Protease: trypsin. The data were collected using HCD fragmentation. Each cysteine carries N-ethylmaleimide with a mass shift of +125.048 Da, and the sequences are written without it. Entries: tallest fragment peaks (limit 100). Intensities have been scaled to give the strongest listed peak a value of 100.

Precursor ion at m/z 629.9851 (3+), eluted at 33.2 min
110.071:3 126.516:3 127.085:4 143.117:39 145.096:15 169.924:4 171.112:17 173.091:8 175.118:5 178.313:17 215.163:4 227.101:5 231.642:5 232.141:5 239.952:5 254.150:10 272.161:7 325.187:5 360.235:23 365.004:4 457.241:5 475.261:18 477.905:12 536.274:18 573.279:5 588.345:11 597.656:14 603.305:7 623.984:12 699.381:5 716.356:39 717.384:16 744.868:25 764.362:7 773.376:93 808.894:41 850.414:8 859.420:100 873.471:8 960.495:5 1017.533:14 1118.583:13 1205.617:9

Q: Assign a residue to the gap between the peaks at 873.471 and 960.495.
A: The spacing of 87.024 matches serine (S), whose residue mass is 87.032.

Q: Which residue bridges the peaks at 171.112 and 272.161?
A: Taking the difference yields 101.049, in agreement with threonine (T), residue mass 101.048.

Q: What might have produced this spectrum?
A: AVTAGGPESTGSGVEIDGRK (confident)

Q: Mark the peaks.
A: 143.117 (a2), 145.096 (int(TA-CO)), 171.112 (b2), 173.091 (int(TA)), 227.101 (int(PE)), 254.150 (b3-H2O), 272.161 (b3), 325.187 (b4-H2O), 360.235 (y3), 457.241 (b6), 475.261 (y4), 536.274 (b7-H2O), 573.279 (y18+++), 588.345 (y5), 603.305 (y12++), 623.984 (precursor-H2O+++), 699.381 (y6-H2O), 716.356 (y14++), 717.384 (y6), 744.868 (y15++), 764.362 (y16-H2O++), 773.376 (y16++), 808.894 (y17++), 850.414 (y18-H2O++), 859.420 (y18++), 873.471 (y8), 960.495 (y9), 1017.533 (y10), 1118.583 (y11), 1205.617 (y12)